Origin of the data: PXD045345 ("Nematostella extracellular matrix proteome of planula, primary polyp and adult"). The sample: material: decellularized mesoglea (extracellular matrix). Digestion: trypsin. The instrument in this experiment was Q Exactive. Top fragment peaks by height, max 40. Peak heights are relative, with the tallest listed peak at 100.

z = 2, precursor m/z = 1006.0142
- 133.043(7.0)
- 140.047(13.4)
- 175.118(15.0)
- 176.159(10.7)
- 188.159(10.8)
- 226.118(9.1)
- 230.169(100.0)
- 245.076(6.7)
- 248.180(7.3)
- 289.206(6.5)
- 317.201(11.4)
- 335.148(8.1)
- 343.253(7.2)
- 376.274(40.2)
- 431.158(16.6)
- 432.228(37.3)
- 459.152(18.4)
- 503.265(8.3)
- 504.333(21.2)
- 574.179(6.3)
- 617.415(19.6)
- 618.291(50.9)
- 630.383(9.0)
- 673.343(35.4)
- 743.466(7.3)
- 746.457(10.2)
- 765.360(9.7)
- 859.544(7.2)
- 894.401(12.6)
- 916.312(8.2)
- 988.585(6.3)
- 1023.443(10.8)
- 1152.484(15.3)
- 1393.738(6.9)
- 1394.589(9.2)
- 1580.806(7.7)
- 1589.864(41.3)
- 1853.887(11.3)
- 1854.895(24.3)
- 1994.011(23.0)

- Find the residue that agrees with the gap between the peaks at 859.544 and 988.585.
  The interval measures 129.041 and matches glutamate (E), residue mass 129.043.

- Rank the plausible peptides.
  1) (tmt)-SDADFEEELELQK(tmt) | 99%

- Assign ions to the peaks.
  376.274 (y_1) | 504.333 (y_2) | 617.415 (y_3) | 746.457 (y_4) | 859.544 (y_5) | 988.585 (y_6) | 1393.738 (y_9) | 317.201 (b_1) | 432.228 (b_2) | 503.265 (b_3) | 618.291 (b_4) | 765.360 (b_5) | 894.401 (b_6) | 1023.443 (b_7) | 1152.484 (b_8) | 289.206 (a_1) | 230.169 (whole tag)

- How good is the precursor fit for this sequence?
  Using the theoretical m/z of 1006.0172, one obtains an error of -3.0 ppm.

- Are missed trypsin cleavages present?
  Count: 0.

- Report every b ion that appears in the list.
  b1, b2, b3, b4, b5, b6, b7 and b8.